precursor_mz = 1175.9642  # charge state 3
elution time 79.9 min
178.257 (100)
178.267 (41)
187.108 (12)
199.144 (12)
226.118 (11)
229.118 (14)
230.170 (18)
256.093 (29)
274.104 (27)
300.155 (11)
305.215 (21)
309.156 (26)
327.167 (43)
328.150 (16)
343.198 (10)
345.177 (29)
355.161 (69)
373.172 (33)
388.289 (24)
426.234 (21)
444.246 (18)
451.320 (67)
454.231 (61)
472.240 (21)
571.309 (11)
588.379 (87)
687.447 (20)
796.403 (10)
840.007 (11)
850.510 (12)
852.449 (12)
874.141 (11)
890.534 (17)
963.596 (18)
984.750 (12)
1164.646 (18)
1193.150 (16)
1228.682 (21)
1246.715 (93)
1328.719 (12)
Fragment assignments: 451.320 y1 +K[+304.2071], 588.379 y2 +H, 687.447 y3 +V, 850.510 y4 +Y, 963.596 y5 +L, 1246.715 y8 +PGE, 840.007 y9^2+ +K[+304.2071], 890.534 y10^2+ +T, 1164.646 y15^2+, 1193.150 y16^2+ +G, 1228.682 y17^2+ +A, 1328.719 y19^2+ +AE, 274.104 b3 +EGS, 373.172 b4 +V, 472.240 b5 +V, 571.309 b6 +V, 256.093 b3-H2O, 355.161 b4-H2O, 454.231 b5-H2O, 852.449 b9-H2O, 345.177 a4, 444.246 a5, 187.108 internal-SV, 199.144 internal-VV, 229.118 internal-DL, 300.155 internal-DLA, 343.198 internal-GSVV, 305.215 tag ion
Possible identities: {"EGSVVVDLAAEAGGNFETTK[+304.2071]PGELYVHK[+304.2071]": "firm, 99%"}
PTMs: a TMTpro tag on K20 and a TMTpro tag on K28
Monoisotopic mass: 3524.8648 Da
Precursor error: +1.7 ppm
Share of listed intensity explained: 70%
Source protein: NAD(P) transhydrogenase, mitochondrial (Nnt, Q61941)
Position in protein: 339-366
Species: Mus musculus
Measured neutral mass: 3524.871 Da

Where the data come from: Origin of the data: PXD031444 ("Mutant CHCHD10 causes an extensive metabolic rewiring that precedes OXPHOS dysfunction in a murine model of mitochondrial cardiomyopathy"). Material from Mus musculus was analysed. The sample: material: heart. The proteins had been digested by trypsin. Fragmentation was carried out by HCD, with Orbitrap Fusion Lumos as the instrument.